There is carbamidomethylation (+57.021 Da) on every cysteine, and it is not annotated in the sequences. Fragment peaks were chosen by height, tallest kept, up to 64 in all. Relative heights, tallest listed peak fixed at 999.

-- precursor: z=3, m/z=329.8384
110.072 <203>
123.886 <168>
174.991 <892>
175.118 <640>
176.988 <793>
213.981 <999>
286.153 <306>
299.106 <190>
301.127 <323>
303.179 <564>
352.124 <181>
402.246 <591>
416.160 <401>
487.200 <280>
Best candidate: YHDAVVQR (confidence 99%)
Formula: C43H66N14O13
Precursor mass error: -0.0 ppm
Order not shown by the fragments: Y1-H2
Peak assignments: imm H 110.07, y1 175.12, y2-NH3 286.15, b2 301.13, y2 303.18, y3 402.25, b3 416.16, b4 487.20

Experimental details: The sample derives from Mycobacterium tuberculosis. Conditions of this sample: material: cells; medium: Middlebrook 7H9 with OADC; extract: whole-cell lysate, in-gel trypsin digest. Protease for the digest: trypsin. Spectrometer: Q Exactive.